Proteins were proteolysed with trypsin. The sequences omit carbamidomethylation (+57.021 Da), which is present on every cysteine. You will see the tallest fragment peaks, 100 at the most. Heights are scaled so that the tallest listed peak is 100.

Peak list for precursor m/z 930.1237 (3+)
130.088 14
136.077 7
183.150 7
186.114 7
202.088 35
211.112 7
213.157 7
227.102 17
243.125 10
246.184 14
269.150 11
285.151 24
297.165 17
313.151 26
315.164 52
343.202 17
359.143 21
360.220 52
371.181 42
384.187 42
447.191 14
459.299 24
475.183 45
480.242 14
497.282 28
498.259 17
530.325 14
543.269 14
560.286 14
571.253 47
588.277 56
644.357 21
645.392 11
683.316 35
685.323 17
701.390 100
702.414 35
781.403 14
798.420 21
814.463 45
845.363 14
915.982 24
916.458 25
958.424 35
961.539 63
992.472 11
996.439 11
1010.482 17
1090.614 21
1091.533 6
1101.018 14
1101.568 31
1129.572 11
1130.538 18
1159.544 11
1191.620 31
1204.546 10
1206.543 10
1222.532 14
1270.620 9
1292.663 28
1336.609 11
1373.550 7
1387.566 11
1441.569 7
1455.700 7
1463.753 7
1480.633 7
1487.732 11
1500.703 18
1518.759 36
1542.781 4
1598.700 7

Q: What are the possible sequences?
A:
- SNLCLPICPTNPETTEFLGNAVNVK - 99%

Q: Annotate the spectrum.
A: y7 (701.390) | y9 (961.539) | b5 (588.277) | b3 (315.164) | y3 (360.220) | b5-NH3 (571.253) | b4 (475.183) | y8 (814.463) | y14 (1518.759) | b2 (202.088) | int PICPTN (683.316) | b8 (958.424) | y11 (1191.620) | y12 (1292.663) | int PTN (313.151) | y17^2+ (915.982) | int LGN (285.151) | y4 (459.299) | y6 (644.357) | b7 (798.420) | y10 (1090.614) | y14-H2O (1500.703) | int PE (227.102) | b3-H2O (297.165) | y3-NH3 (343.202) | b6 (685.323) | y1-NH3 (130.088) | y2 (246.184) | y5 (530.325) | b7-NH3 (781.403) | a5 (560.286) | y20^2+ (1101.018) | b11 (1270.620)

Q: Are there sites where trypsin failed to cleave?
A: No site was missed.